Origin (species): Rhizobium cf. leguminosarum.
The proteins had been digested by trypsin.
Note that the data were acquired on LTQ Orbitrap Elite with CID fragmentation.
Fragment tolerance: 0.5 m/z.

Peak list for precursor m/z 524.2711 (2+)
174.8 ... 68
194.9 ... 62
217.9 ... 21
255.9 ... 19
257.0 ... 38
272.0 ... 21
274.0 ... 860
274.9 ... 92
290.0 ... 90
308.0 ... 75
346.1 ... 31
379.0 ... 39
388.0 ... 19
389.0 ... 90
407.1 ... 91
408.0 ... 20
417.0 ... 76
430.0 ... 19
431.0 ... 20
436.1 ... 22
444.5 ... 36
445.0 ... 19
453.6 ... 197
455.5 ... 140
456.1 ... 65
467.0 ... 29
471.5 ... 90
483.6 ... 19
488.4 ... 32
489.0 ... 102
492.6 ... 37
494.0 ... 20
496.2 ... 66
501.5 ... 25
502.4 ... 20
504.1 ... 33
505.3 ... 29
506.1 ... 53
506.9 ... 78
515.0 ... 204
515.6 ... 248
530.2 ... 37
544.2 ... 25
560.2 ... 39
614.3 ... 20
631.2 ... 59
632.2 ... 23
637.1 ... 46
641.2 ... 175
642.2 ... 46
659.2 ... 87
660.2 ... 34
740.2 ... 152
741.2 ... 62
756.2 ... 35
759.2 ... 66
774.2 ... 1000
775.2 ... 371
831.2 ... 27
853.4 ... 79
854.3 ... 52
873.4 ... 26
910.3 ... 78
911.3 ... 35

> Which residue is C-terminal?
R (arginine).

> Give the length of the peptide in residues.
Length: 9 residues.

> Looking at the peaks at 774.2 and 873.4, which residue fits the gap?
A gap of 99.2 fits valine (V), residue mass 99.1.

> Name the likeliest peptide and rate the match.
HGLVHDDVR, probability 99%

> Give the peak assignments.
194.9 -> b2, 257.0 -> y2-NH3, 274.0 -> y2, 290.0 -> b3-H2O, 308.0 -> b3, 389.0 -> y3, 407.1 -> b4, 408.0 -> b4 iso1, 455.5 -> y8++, 504.1 -> y4, 515.0 -> p-H2O++, 544.2 -> b5, 631.2 -> a6, 641.2 -> y5, 642.2 -> y5 iso1, 659.2 -> b6, 660.2 -> b6 iso1, 740.2 -> y6, 741.2 -> y6 iso1, 756.2 -> b7-H2O, 774.2 -> b7, 775.2 -> b7 iso1, 853.4 -> y7, 854.3 -> y7 iso1, 873.4 -> b8, 910.3 -> y8, 911.3 -> y8 iso1